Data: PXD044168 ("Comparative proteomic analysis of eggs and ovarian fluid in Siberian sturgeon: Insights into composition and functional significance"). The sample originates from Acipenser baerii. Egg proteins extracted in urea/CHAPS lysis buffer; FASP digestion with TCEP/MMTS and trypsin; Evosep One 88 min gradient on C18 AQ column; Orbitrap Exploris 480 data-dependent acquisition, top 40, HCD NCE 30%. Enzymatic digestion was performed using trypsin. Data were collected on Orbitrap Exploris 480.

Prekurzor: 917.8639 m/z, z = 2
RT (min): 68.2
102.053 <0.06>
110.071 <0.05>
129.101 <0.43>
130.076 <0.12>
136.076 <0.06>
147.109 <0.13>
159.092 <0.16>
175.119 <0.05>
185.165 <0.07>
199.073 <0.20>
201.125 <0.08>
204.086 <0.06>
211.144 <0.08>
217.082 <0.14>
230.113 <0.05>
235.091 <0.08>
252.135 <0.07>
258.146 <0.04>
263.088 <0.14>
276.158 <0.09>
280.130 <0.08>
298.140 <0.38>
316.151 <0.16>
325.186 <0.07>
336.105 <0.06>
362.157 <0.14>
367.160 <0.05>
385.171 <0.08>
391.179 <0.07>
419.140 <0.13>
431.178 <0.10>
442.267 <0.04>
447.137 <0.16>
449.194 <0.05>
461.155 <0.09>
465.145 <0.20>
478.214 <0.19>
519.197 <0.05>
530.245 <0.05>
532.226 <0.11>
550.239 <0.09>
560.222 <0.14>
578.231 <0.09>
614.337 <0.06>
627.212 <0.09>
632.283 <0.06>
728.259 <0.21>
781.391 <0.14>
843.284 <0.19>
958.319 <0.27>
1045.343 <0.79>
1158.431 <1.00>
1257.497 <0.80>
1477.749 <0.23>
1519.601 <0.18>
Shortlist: {"ESVC(mmts)IVLSDDTC(mmts)SDEK": 0.99}
Modifications: methylthio (MMTS) blocking on C4 and methylthio (MMTS) blocking on C12; Theoretical neutral mass: 1833.7141 Da; Mass error: -0.5 ppm; Matched intensity: 74%; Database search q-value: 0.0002; Observed mass: 1833.713 Da; Stretches of unproven order: E1-S2, E15-K16
Ion assignments:
m/z 129.10: y1-H2O+
m/z 199.07: b2-H2O+
m/z 201.13: int. LS
m/z 217.08: b2+
m/z 235.09: int. C(mmts)I-CO
m/z 258.15: y2-H2O+
m/z 263.09: int. C(mmts)I
m/z 276.16: y2+
m/z 298.14: b3-H2O+
m/z 316.15: b3+
m/z 336.11: int. SVC(mmts)
m/z 362.16: int. VC(mmts)I
m/z 391.18: y3+
m/z 419.14: int. SDDT
m/z 431.18: int. LSDD
m/z 447.14: b4-H2O+
m/z 465.15: b4+
m/z 478.21: y4+
m/z 550.24: a5+
m/z 560.22: b5-H2O+
m/z 578.23: b5+
m/z 627.21: y5+
m/z 728.26: y6+
m/z 843.28: y7+
m/z 958.32: y8+
m/z 1045.34: y9+
m/z 1158.43: y10+
m/z 1257.50: y11+